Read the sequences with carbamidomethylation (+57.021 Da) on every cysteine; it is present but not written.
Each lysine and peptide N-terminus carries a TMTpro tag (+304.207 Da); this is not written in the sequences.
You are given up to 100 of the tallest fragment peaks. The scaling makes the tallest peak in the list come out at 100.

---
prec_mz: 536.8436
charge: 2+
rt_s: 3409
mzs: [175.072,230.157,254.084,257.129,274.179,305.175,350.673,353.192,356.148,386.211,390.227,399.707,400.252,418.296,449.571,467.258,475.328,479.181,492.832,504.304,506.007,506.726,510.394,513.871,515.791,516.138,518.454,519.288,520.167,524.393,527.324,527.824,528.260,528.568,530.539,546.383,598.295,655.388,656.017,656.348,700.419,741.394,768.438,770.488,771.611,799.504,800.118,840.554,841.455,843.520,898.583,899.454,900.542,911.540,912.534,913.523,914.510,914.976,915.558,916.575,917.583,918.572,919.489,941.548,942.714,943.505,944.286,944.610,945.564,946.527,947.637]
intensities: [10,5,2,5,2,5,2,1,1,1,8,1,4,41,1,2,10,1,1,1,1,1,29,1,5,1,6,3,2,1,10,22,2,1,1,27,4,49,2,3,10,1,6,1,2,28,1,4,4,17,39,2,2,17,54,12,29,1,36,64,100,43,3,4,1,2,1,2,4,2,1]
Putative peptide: LGAPGVVR
Probability correct: 0.99
Could also be: none in contention
Elemental formula: C42[13C]7H86N12[15N]2O12; Precursor error: +0.1 ppm; Explained intensity: 28%; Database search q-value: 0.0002; Taxon: Streptomyces formicae; Stretches of unproven order: P4-G5
Fragment assignments:
| m/z | ion |
|---|---|
| 274.179 | y2 |
| 418.296 | b1 |
| 475.328 | b2 |
| 527.324 | y5 |
| 527.824 | prec-H2O 2+ |
| 655.388 | y7 |
| 700.419 | b5 |
| 799.504 | b6 |
| 898.583 | b7 |

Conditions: The sample was taken from Streptomyces formicae. Protein digestion was performed with trypsin. Acquisition: CID on Orbitrap Eclipse.